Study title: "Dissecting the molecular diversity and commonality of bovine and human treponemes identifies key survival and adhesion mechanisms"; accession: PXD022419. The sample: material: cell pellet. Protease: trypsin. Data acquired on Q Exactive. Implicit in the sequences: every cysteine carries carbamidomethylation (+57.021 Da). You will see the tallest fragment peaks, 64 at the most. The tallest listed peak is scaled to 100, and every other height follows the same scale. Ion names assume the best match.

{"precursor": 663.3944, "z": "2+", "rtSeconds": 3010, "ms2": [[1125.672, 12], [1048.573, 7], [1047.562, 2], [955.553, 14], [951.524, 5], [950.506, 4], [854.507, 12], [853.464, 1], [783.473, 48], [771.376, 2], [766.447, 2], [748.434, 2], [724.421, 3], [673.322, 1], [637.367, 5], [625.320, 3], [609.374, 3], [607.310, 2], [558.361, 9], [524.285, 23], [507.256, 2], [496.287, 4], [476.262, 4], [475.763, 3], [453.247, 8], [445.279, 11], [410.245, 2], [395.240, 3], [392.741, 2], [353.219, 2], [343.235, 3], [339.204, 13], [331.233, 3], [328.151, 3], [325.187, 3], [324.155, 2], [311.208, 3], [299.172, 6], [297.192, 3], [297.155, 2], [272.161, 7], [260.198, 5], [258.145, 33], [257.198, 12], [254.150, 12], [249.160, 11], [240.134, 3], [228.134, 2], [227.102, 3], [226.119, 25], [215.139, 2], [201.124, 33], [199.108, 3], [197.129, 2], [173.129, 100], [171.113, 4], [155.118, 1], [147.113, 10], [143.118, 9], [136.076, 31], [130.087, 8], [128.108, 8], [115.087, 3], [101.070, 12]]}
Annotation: 173.129: a2, 783.473: y7, 258.145: b3, 201.124: b2, 226.119: internal PQ, 524.285: internal PQINA, 955.553: y9, 339.204: internal PQI, 101.070: Q immonium, 1125.672: y11, 854.507: y8, 254.150: internal GLT-H2O, 445.279: y4, 147.113: y1, 558.361: y5, 143.118: internal GL-CO, 453.247: internal PQIN, 130.087: y1-NH3, 272.161: internal GLT, 1048.573: b11-H2O, 299.172: internal INA, 260.198: y2, 637.367: internal PQINAL, 171.113: internal GL, 240.134: b3-H2O, 331.233: y3, 215.139: internal LT, 297.155: internal APQ, 766.447: y7-NH3, 197.129: internal LT-H2O, 228.134: internal IN, 353.219: b4-H2O
Leading candidate: TVGLTAPQINALK
Match confidence: 0.99
Not ruled out: n/a
Molecular formula: C59H104N16O18
Precursor error: +2.1 ppm
Share of listed intensity explained: 76%
Cleavages seen: 10 of 12